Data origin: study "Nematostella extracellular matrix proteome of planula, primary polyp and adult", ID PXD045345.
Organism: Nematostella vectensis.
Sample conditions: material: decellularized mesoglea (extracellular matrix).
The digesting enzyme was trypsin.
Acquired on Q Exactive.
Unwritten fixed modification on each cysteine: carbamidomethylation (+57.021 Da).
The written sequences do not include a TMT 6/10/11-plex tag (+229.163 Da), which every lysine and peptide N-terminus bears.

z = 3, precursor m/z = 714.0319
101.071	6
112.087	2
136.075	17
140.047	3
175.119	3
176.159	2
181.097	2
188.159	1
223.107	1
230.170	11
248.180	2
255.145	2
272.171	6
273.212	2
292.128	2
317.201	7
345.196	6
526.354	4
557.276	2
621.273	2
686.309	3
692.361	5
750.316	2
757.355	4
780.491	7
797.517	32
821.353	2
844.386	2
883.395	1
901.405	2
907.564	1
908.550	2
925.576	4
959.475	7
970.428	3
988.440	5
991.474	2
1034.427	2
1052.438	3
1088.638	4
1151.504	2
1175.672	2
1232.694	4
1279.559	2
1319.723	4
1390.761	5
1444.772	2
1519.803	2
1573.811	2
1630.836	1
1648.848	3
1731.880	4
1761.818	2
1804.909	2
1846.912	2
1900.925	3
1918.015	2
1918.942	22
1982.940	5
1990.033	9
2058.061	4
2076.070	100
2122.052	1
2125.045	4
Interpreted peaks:
y1	175.12
y2	272.17
y5	797.52
y6	925.58
y7	1088.64
y8	1175.67
y9	1232.69
y10	1319.72
y11	1390.76
y12	1519.80
y13	1648.85
b1	345.20
b3	621.27
b4	750.32
b5	821.35
b8	1052.44
y2-NH3	255.15
y5-NH3	780.49
y6-NH3	908.55
y13-H2O	1630.84
y14-CH4SO	1731.88
b3-CH4SO	557.28
b5-CH4SO	757.36
b6-CH4SO	844.39
b7-CH4SO	901.41
b8-CH4SO	988.44
b8-H2O	1034.43
b9-CH4SO	1151.50
b10-CH4SO	1279.56
b13-CH4SO	1804.91
a1	317.20
internal PAK	526.35
immonium Q	101.07
immonium R-NH3	112.09
immonium Y	136.08
whole tag	230.17
Sequences that fit: {"DM(ox)EEASGSYQPAKPR": 0.99}
Modified residues: oxidation on M2 | Elemental formula: C85[13C]8H148N22[15N]2O31S | Calculated mass: 2139.0672 Da | Share of listed intensity explained: 47% | Bond coverage: 12 of 14 | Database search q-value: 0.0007 | Protein match: SH3 domain-containing protein (NEMVEDRAFT_v1g79346, A7RF47) | Protein's organism: Nematostella vectensis | Precursor neutral mass: 2139.074 Da